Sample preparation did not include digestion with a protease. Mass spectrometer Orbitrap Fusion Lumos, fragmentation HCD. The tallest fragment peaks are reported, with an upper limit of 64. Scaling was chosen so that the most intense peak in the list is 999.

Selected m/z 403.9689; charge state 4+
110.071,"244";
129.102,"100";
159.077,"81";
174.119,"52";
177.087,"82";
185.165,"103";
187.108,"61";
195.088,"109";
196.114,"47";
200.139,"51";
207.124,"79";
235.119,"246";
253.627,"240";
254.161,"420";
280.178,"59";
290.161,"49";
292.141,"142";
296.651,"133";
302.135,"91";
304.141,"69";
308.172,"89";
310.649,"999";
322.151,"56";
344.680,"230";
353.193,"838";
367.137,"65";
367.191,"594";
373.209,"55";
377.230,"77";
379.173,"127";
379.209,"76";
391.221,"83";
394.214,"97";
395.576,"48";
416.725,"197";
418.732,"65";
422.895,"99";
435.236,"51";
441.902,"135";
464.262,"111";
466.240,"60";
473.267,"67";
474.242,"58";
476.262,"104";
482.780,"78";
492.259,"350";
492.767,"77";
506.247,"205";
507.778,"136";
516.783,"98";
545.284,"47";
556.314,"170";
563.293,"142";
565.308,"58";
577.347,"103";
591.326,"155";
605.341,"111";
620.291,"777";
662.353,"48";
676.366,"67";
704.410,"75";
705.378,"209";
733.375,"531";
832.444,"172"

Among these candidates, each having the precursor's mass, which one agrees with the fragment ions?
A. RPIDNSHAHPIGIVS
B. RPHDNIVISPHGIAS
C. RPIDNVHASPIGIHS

Answer: B (RPHDNIVISPHGIAS).

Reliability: near certain
Explained peaks: 177.09: y2; 254.16: b2; 391.22: b3; 196.11: b3^2; 506.25: b4; 253.63: b4^2; 620.29: b5; 310.65: b5^2; 733.38: b6; 367.19: b6^2; 832.44: b7; 416.73: b7^2; 473.27: b8^2; 516.78: b9^2; 565.31: b10^2; 422.90: b11^3; 662.35: b12^2; 441.90: b12^3; 159.08: y2-H2O; 466.24: y5-H2O; 563.29: y6-H2O; 373.21: b3-H2O; 187.11: b3-H2O^2; 302.14: b5-NH3^2; 464.26: b8-H2O^2; 507.78: b9-H2O^2; 705.38: a6; 195.09: internal HG; 207.12: internal PH-CO; 235.12: internal PH; 292.14: internal PHG; 304.14: internal SPH-H2O; 308.17: internal HGI; 322.15: internal SPH; 367.14: internal HDN; 379.17: internal SPHG; 379.21: internal HGIA; 435.24: internal ISPH; 476.26: internal PHGIA; 110.07: Imm-H